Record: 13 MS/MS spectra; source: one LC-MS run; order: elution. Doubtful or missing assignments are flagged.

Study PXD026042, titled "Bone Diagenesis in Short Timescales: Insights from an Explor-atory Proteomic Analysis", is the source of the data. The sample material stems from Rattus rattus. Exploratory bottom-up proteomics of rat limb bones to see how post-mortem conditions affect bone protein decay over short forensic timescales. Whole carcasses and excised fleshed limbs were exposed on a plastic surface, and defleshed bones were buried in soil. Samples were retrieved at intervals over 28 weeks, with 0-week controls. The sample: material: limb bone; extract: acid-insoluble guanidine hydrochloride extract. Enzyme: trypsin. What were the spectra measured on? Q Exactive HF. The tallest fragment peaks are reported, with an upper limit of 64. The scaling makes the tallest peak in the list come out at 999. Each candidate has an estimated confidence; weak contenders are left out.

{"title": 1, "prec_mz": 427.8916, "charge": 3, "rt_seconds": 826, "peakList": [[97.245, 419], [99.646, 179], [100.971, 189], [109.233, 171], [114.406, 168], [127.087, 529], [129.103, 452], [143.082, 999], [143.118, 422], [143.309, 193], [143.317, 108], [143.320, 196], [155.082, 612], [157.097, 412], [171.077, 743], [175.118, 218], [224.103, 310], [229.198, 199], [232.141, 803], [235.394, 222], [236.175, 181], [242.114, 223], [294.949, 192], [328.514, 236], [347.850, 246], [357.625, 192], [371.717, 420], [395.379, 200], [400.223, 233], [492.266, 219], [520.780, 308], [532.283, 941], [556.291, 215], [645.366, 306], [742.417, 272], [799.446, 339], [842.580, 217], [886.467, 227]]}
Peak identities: y_1 +R at 175.12, y_2 +G at 232.14, y_5 +GKD at 532.28, y_6 +I at 645.37, y_7 +P at 742.42, y_7(2+) at 371.72, y_8 +G at 799.45, y_8(2+) at 400.22, y_9 +S at 886.47, y_10(2+) +P at 492.27, y_11(2+) +G at 520.78, y_12(2+) +A at 556.29, b_2 +GP[+15.9949] at 171.08, b_3 +A at 242.11, b_3-H2O at 224.10, a_2 at 143.08, internal-GP-CO at 127.09, internal-GP at 155.08
Rank 1: GP[+15.9949]AGPSGPIGKDGR (favoured, 75%); or anything else (outside chance, 25%)
Observed mass: 1280.653 Da

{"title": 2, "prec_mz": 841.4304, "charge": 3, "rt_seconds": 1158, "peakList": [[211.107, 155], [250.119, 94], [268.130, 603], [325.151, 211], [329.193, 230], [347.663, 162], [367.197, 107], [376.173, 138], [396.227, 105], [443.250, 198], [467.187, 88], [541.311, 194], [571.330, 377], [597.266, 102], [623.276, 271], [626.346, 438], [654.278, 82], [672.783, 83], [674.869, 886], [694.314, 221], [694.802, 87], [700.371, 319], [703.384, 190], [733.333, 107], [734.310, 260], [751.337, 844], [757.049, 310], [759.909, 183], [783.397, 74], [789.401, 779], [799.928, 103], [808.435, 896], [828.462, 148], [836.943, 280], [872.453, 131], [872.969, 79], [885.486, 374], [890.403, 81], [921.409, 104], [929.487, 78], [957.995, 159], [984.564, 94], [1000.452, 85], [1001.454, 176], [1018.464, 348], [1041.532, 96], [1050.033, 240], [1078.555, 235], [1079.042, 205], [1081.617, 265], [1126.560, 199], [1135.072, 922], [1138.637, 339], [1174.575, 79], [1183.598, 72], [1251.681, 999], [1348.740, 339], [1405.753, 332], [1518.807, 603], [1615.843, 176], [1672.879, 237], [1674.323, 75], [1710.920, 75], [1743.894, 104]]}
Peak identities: y_3 +GPR at 329.19, y_6 +GGK at 571.33, y_7 +E at 700.37, y_8 +K at 828.46, y_9 +G at 885.49, y_9(2+) at 443.25, y_10 +V at 984.56, y_11 +P at 1081.62, y_11(2+) at 541.31, y_12 +G at 1138.64, y_13 +P[+15.9949] at 1251.68, y_13(2+) at 626.35, y_14 +P at 1348.74, y_14(2+) at 674.87, y_15 +G at 1405.75, y_15(2+) at 703.38, y_16 +P[+15.9949] at 1518.81, y_16(2+) at 759.91, y_17 +P at 1615.84, y_17(2+) at 808.44, y_18 +G at 1672.88, y_18(2+) at 836.94, y_19 +A at 1743.89, y_19(2+) at 872.45, y_20(2+) +N at 929.49, y_21(2+) +G at 958.00, y_23(2+) +PS at 1050.03, y_24(2+) +G at 1078.56, y_25(2+) +P[+15.9949] at 1135.07, y_25(3+) at 757.05, y_26(2+) +P at 1183.60, y_26(3+) at 789.40, b_4 at 367.20, b_27(2+) at 1174.58, y_17-NH3(2+) at 799.93, y_23-NH3(2+) at 1041.53, y_25-NH3(2+) at 1126.56, b_11-NH3 at 890.40, internal-PP[+15.9949] at 211.11, internal-GPP[+15.9949] at 268.13, internal-GPP[+15.9949]G at 325.15
Rank 1: VGPP[+15.9949]GPSGNAGPP[+15.9949]GPP[+15.9949]GPVGKEGGKGPR (probable, 90%)
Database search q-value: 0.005
Observed mass: 2521.269 Da
Order taken from the database: V1-G2, P6-S7, G23-K25, G26-P27

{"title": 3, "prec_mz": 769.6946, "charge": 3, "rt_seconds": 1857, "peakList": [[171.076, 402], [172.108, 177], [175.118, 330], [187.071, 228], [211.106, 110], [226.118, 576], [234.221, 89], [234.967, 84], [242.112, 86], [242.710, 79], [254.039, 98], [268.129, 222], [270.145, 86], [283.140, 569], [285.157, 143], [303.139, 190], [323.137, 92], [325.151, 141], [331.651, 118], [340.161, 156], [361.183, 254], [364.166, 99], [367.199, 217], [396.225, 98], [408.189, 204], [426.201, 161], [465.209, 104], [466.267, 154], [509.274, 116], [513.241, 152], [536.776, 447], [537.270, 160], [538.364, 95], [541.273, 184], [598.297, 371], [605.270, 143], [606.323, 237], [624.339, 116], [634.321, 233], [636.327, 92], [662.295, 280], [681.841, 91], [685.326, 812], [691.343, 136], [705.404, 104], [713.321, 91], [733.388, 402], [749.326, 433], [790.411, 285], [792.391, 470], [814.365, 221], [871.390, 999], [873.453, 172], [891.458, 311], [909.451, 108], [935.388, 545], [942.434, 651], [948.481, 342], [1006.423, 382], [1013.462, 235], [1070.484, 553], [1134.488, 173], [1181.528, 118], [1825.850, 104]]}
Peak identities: y_1 +R at 175.12, y_3 +GE at 361.18, y_5 +PM[+15.9949] at 605.27, y_5(2+) at 303.14, y_6 +G at 662.30, y_6(2+) at 331.65, y_7 +S at 749.33, y_9 +GE at 935.39, y_10 +A at 1006.42, y_12 +GA at 1134.49, b_5 at 426.20, b_9 at 792.39, b_10 +V at 891.46, b_11 +G at 948.48, y_5-CH4SO at 541.27, y_6-CH4SO at 598.30, y_6-NH3(2+) at 323.14, y_7-CH4SO at 685.33, y_8-CH4SO at 814.37, y_9-CH4SO at 871.39, y_10-CH4SO at 942.43, y_11-CH4SO at 1013.46, y_12-CH4SO at 1070.48, b_5-H2O at 408.19, b_10-H2O at 873.45, internal-SGP at 242.11, internal-GPP[+15.9949] at 268.13, internal-P[+15.9949]GV at 270.15, internal-GPQ at 283.14, internal-GPP[+15.9949]G at 325.15, internal-GPQG at 340.16, internal-PP[+15.9949]GV at 367.20, internal-PP[+15.9949]GVV at 466.27, internal-P[+15.9949]GPP[+15.9949]GV at 537.27
Rank 1: TGPP[+15.9949]GPP[+15.9949]GVVGPQGAAGESGPM[+15.9949]GER (uncertain, 50%); or TGPP[+15.9949]GPP[+15.9949]GVVGPQGAAGESGP[+15.9949]MGER (outside chance, 15%); or anything else (outside chance, 35%)
Observed mass: 2306.062 Da

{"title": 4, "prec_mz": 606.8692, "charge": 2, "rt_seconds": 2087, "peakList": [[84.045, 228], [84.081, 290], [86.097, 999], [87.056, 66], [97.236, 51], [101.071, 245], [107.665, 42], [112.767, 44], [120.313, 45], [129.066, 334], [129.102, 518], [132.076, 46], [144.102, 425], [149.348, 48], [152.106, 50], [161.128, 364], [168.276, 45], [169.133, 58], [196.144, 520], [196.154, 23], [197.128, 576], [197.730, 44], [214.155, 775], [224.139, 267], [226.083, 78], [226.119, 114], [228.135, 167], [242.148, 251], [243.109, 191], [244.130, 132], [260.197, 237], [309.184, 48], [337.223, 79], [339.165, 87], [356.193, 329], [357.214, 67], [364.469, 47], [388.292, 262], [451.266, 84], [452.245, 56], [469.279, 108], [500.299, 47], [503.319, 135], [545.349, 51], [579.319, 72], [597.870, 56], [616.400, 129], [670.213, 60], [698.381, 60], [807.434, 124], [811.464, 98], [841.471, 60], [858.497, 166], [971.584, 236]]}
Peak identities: none
Rank 1: unknown
Observed mass: 1211.724 Da

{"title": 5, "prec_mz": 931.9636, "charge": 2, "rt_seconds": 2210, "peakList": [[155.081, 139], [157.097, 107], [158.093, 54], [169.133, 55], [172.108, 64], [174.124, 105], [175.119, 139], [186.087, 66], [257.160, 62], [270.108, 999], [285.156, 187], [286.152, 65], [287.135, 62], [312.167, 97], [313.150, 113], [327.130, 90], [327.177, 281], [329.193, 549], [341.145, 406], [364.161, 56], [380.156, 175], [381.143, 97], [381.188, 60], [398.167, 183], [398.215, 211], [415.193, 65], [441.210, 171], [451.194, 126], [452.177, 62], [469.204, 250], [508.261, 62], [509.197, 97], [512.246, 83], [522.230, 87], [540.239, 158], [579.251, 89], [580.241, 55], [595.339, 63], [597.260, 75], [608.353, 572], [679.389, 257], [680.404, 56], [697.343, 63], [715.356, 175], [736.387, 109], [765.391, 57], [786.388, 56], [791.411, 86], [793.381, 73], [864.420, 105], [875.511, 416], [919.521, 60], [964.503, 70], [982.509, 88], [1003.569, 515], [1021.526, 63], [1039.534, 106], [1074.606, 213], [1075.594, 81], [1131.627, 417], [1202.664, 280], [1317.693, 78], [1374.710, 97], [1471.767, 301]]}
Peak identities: y_1 +R at 175.12, y_3 +PG at 329.19, y_6 +P[+15.9949]LC[+57.0215] at 715.36, y_7 +A at 786.39, y_9 +PV at 982.51, y_10 +G at 1039.53, b_2 +VG at 157.10, b_3 +Q at 285.16, b_16 at 1374.71, y_1-NH3 at 158.09, y_3-NH3 at 312.17, a_3 at 257.16
Rank 1: VGQPGDAGAAGPVAP[+15.9949]LC[+57.0215]PGR (uncertain, 40%); or anything else (uncertain, 60%)
Observed mass: 1861.913 Da

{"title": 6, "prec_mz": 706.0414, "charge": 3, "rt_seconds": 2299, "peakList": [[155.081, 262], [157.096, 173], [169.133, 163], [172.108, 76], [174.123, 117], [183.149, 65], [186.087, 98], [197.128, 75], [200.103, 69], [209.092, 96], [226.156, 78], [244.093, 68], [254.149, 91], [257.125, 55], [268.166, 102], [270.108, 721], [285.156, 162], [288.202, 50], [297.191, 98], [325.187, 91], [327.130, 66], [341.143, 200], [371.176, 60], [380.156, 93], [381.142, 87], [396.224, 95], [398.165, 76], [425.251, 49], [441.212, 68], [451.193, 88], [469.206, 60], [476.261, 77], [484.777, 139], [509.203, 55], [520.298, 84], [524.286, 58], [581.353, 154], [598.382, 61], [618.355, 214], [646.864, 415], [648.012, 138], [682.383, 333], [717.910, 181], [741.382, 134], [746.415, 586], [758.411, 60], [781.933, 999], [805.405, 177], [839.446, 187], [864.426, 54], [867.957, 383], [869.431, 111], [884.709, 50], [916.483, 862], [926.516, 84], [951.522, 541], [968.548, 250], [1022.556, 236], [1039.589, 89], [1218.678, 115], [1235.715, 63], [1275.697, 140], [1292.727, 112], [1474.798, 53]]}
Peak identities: y_2 +VR[+14.0157] at 288.20, y_5 +PGR at 598.38, y_6 +C[+57.0215] at 758.41, y_8 +PL at 968.55, y_8(2+) at 484.78, y_9 +A at 1039.59, y_9(2+) at 520.30, y_11 +PV at 1235.72, y_11(2+) at 618.36, y_12 +G at 1292.73, y_12(2+) at 646.86, y_13(2+) +A at 682.38, y_14(2+) +A at 717.91, y_15(2+) +G at 746.42, y_16(2+) +A at 781.93, y_17(2+) +D at 839.45, y_18(2+) +G at 867.96, y_19(2+) +P at 916.48, b_2 +VG at 157.10, b_3 +Q at 285.16, y_1-NH3 at 172.11, y_5-NH3 at 581.35, y_6-NH3 at 741.38, y_8-NH3 at 951.52, y_8-NH3(2+) at 476.26, y_9-NH3 at 1022.56, y_11-NH3 at 1218.68, y_12-NH3 at 1275.70, y_15-NH3 at 1474.80, internal-PG at 155.08, internal-PV-CO at 169.13, internal-GQ at 186.09, internal-PV at 197.13, internal-AGA at 200.10, internal-GDA at 244.09, internal-GPV at 254.15, internal-GAAG at 257.13, internal-PVA at 268.17, internal-PGD at 270.11, internal-AGPV at 325.19, internal-PGDA at 341.14, internal-PLC[+57.0215] at 371.18, internal-QPGD at 398.17, internal-PGDAGA at 469.21
Rank 1: VGQPGDAGAAGPVAPLC[+57.0215]PGRVR[+14.0157] (uncertain, 45%); or VGQPGDAGAAGPVAPLC[+57.0215]PGR[+14.0157]VR (uncertain, 45%)
Observed mass: 2115.102 Da

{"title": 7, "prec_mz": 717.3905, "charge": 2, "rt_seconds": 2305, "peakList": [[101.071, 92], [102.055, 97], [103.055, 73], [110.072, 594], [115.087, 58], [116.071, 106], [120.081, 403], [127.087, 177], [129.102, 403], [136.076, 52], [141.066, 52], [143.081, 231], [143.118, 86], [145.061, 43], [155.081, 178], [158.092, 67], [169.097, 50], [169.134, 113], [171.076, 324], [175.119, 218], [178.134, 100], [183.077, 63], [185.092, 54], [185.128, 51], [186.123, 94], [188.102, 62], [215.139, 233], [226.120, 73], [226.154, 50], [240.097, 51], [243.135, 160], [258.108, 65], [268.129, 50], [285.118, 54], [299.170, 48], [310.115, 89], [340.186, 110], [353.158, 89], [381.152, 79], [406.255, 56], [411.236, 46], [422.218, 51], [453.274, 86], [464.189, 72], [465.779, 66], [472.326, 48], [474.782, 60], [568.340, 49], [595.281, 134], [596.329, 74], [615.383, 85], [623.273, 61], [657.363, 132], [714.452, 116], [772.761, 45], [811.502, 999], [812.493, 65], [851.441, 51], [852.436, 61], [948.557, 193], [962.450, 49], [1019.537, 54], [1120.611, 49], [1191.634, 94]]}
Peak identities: y_1 +R at 175.12, y_4 +LLA at 472.33, y_5 +E[+14.0157] at 615.38, y_6 +V at 714.45, y_7 +P at 811.50, y_7(2+) at 406.26, y_8 +H at 948.56, y_8(2+) at 474.78, y_10 +GD at 1120.61, y_11 +A at 1191.63, y_11(2+) at 596.33, b_2 +LE at 243.14, b_6 at 623.27, b_9 +PVE[+14.0157] at 962.45, y_1-NH3 at 158.09, y_8-H2O(2+) at 465.78, a_2 at 215.14, a_6 at 595.28, internal-LA at 185.13, internal-EAG-H2O at 240.10, internal-EAG at 258.11, internal-GDH at 310.12, internal-PVE[+14.0157] at 340.19, internal-AGDH at 381.15, internal-PVE[+14.0157]L at 453.27, Imm-E at 102.06, Imm-H at 110.07
Rank 1: LEAGDHPVE[+14.0157]LLAR (probable, 90%)
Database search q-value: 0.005
Observed mass: 1432.766 Da
Order taken from the database: L1-E2, G4-D5, L10-A12

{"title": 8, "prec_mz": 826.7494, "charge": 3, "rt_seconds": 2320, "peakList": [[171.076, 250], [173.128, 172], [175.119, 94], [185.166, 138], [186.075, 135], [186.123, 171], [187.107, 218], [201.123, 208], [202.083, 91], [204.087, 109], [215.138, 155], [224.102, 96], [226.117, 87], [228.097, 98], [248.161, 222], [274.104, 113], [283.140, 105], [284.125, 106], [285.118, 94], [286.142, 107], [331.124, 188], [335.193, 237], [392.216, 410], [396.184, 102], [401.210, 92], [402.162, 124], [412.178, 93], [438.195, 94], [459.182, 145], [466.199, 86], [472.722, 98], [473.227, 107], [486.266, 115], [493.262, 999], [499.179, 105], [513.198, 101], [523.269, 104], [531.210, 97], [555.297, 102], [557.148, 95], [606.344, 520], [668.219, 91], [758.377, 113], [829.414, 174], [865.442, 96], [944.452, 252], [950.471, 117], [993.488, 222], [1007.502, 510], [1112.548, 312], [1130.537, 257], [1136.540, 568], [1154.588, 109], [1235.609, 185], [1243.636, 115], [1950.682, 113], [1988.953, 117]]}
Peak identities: y_2 +TK at 248.16, y_3 +S at 335.19, y_4 +G at 392.22, y_5 +T at 493.26, y_6 +I at 606.34, y_9 +SNE[+14.0157] at 950.47, y_10 +G at 1007.50, y_11 +E at 1136.54, y_12 +V at 1235.61, b_2 +GK at 186.12, b_5 +TAQ at 486.27, b_9 at 758.38, b_10 +A at 829.41, b_11 +D at 944.45, b_11(2+) at 472.72, b_13 +VS at 1130.54, b_14 +L at 1243.64, b_21(2+) at 993.49, b_13-H2O at 1112.55, internal-SL-CO at 173.13, internal-VS at 187.11, internal-SL at 201.12, internal-SN at 202.08, internal-IT at 215.14, internal-SAD at 274.10, internal-GSAD at 331.12, internal-GSNE[+14.0157] at 402.16, b_11(2+) 13C at 473.23
Rank 1: GKTAQGAGSADVSLVEGSNE[+14.0157]ITGSTK (probable, 85%); or anything else (outside chance, 15%)
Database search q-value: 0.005
Observed mass: 2477.226 Da
Order taken from the database: G1-K2, T3-Q5, G6-S9, V12-S13, S18-E20, T25-K26

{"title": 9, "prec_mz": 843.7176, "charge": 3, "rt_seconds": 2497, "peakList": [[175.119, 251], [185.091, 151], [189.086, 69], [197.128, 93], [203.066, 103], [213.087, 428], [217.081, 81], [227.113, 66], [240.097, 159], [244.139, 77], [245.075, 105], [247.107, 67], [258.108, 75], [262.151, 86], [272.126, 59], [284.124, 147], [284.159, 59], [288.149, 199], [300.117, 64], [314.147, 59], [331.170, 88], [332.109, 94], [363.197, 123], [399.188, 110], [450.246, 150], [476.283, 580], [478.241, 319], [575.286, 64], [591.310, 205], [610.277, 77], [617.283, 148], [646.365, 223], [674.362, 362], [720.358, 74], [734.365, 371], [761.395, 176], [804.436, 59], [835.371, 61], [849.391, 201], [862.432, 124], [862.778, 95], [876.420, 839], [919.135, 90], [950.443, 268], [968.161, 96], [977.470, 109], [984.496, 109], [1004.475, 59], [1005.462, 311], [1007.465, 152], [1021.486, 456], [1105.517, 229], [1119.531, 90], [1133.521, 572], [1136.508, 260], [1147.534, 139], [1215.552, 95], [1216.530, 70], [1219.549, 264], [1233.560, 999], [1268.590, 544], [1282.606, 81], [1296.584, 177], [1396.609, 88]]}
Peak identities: y_1 +R at 175.12, y_2 +S at 262.15, y_3 +T at 363.20, y_4 +L at 476.28, y_5 +D at 591.31, y_6 +E[+14.0157] at 734.37, y_7 +D at 849.39, y_8 +T at 950.44, y_9 +A at 1021.49, y_10 +D at 1136.51, y_11 +P at 1233.56, y_11(2+) at 617.28, y_12 +Y at 1396.61, b_2 +SR at 244.14, b_3 +S at 331.17, b_4 +F at 478.24, b_5(2+) +P at 288.15, b_6 +V at 674.36, b_7 +S at 761.40, b_8 +D at 876.42, b_9 +E at 1005.46, b_10 +Q at 1133.52, b_11 +Y at 1296.58, y_11-H2O at 1215.55, y_11-NH3 at 1216.53, b_2-NH3 at 227.11, b_3-NH3 at 314.15, a_4 at 450.25, a_6 at 646.37, a_9 at 977.47, a_11 at 1268.59, internal-PD-CO at 185.09, internal-TS at 189.09, internal-PV at 197.13, internal-SD at 203.07, internal-PD at 213.09, internal-TD at 217.08, internal-EQ-H2O at 240.10, internal-DE at 245.08, internal-EQ at 258.11, internal-PDA at 284.12, internal-PVS at 284.16, internal-SDE at 332.11, internal-PVSD at 399.19
Rank 1: SRSFPVSDEQYPDATDE[+14.0157]DLTSR (probable, 85%); or SRSFPVSDEQYPDATD[+14.0157]EDLTSR (outside chance, 5%)
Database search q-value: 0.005
Observed mass: 2528.131 Da
Order taken from the database: S1-R2

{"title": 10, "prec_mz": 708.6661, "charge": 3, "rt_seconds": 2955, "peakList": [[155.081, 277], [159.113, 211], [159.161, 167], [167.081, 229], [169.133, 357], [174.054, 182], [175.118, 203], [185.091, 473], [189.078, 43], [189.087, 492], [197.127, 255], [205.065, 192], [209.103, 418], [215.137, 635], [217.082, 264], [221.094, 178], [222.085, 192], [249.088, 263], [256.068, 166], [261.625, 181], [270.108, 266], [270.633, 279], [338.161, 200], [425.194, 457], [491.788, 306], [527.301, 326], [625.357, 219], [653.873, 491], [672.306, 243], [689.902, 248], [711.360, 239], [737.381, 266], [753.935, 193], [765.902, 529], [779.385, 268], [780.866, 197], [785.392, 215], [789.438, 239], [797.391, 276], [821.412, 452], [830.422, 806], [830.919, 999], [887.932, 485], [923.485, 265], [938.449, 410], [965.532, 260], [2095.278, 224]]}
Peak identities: y_1 +R at 175.12, y_5 at 672.31, y_6 +L at 785.39, y_13(2+) at 737.38, y_14(2+) +G at 765.90, y_15(2+) +E at 830.42, y_16(2+) +D at 887.93, y_17(2+) +T at 938.45, b_2 +M[+15.9949]T at 249.09, y_15-H2O(2+) at 821.41, b_2-CH4SO at 185.09, a_2 at 221.09, y_15(2+) 13C at 830.92
Rank 1: M[+15.9949]TTDEGTGGRGFLLW[+3.9949]YSGR (outside chance, 35%); or anything else (favoured, 65%)
Observed mass: 2122.976 Da

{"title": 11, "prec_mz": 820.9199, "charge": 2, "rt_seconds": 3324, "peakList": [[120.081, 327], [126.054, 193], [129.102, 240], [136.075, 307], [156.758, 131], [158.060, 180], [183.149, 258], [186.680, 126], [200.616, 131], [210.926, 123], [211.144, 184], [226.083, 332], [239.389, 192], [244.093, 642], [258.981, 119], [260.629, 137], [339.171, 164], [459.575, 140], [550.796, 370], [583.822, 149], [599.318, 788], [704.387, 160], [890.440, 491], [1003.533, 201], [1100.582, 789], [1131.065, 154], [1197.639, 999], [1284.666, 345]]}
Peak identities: y_5 at 704.39, y_7 +GE at 890.44, y_8 +L at 1003.53, y_9 +P at 1100.58, y_9(2+) at 550.80, y_10 +P at 1197.64, y_10(2+) at 599.32, y_11 +S at 1284.67, b_2 +EN at 244.09, b_2-H2O at 226.08, b_3-H2O at 339.17, internal-PL-CO at 183.15, internal-PL at 211.14
Rank 1: ENLSPPLGEC[+57.0215]LLE[+14.0157]R (favoured, 70%); or ENLSPPLGEC[+57.0215]LLER[+14.0157] (outside chance, 5%); or ENLSPPLGE[+14.0157]C[+57.0215]LLER (outside chance, 5%); or anything else (outside chance, 20%)
Observed mass: 1639.825 Da

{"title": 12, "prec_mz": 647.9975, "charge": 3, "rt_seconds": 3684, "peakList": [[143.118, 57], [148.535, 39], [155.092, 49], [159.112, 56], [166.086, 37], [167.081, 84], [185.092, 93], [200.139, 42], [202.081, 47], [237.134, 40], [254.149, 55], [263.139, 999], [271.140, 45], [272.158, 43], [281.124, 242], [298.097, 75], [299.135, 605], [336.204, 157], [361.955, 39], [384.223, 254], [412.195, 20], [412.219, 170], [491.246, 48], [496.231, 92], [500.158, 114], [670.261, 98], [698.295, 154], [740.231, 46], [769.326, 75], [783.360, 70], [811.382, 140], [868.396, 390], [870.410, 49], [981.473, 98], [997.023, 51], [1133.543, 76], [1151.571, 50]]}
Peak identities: y_1 +F at 166.09, y_2 +P at 263.14, b_3 +VVH at 336.20, b_4 +C[+57.0215] at 496.23, b_6 +SD at 698.30, b_7 +L at 811.38, b_8 +G at 868.40, b_9 +L at 981.47, b_9(2+) at 491.25, b_11-H2O at 1151.57, internal-PS-H2O at 167.08, internal-PS at 185.09, internal-SN at 202.08, internal-VH at 237.13, internal-GLT-H2O at 254.15, internal-GLT at 272.16, internal-PSN-H2O at 281.12, internal-HC[+57.0215] at 298.10, internal-PSN at 299.14, internal-PSNI at 412.22, internal-HC[+57.0215]SD at 500.16
Rank 1: VVHC[+57.0215]SDLGLTSVPSNIPF (probable, 90%)
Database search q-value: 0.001
Observed mass: 1940.971 Da
Termini: one end was not made by the enzyme
Order taken from the database: V1-H3, S5-D6, T10-I16

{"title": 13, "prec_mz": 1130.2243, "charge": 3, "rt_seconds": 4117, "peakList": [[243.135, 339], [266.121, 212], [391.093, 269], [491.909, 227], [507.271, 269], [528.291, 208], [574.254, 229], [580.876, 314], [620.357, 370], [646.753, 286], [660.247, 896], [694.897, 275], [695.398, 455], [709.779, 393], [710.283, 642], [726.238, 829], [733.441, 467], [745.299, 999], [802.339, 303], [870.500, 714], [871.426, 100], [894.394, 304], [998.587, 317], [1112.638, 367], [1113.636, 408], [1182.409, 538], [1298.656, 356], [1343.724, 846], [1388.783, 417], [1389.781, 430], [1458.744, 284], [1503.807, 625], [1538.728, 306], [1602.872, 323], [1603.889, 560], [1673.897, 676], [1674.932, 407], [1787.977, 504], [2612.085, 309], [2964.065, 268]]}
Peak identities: y_4 at 507.27, y_5 +L at 620.36, y_6 +L at 733.44, y_7 +H at 870.50, y_8 +K at 998.59, y_9 +N at 1112.64, y_11 +YL at 1388.78, y_11(2+) at 694.90, y_12 +D at 1503.81, y_13 +V at 1602.87, y_14 +A at 1673.90, b_2 +EL at 243.14, b_6 at 726.24, b_10 at 1182.41, b_11(2+) +H at 660.25, b_12(2+) +V at 709.78, b_13(2+) +A at 745.30, y_11(2+) 13C at 695.40, b_12(2+) 13C at 710.28, y_9 13C at 1113.64, y_11 13C at 1389.78, y_13 13C at 1603.89
Rank 1: ELAC[+57.0215]DDPETEHVALIAVDYLNKHLLQGFR + a sodium ion in place of a proton (+21.982 Da) (site open) (probable, 90%)
Observed mass: 3387.651 Da